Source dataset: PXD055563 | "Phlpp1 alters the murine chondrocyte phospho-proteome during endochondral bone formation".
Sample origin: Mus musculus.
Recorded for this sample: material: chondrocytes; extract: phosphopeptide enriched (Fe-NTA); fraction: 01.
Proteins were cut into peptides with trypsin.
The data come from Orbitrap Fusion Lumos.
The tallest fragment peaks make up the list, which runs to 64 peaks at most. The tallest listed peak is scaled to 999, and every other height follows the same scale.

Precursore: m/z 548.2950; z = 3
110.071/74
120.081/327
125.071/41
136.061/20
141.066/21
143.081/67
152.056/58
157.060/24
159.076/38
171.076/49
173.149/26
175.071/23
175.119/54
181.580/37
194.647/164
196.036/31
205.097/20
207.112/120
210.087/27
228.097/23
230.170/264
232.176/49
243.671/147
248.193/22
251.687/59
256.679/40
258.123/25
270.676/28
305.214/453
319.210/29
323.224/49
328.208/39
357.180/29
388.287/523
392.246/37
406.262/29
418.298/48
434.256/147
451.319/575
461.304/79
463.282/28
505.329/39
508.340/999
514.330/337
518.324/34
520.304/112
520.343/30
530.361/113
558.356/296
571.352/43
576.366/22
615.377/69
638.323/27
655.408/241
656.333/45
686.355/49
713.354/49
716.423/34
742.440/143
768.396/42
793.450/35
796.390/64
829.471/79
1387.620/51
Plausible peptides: {"[Acetyl]-T[Phospho]K[TMTpro]GTSSFGK[TMTpro]": "almost certain"}
Molecular formula: C57[13C]14H118N13[15N]4O24P
Mass error: +0.4 ppm
Explained intensity: 53%
Bond coverage: 7 of 8
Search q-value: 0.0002
Protein: Large ribosomal subunit protein eL37 (Rpl37, Q9D823)
Position in protein: 2-10
Neutral mass: 1641.863 Da
Order not shown by the fragments: T1-K2
Explained peaks: imm. F at 120.081, internal-GT-H2O at 141.066, internal-SS-H2O at 157.060, internal-GT at 159.076, internal-SS at 175.071, a1 at 196.036, internal-FG at 205.097, tag ion at 305.214, y3^2 at 328.208, b3^2 at 357.180, y1 at 451.319, y2 at 508.340, b2-H3PO4 at 558.356, b3-H3PO4 at 615.377, b2-H2O at 638.323, y3 at 655.408, b2 at 656.333, b3 at 713.354, b4-H3PO4 at 716.423, y4 at 742.440, b4-H2O at 796.390, y5 at 829.471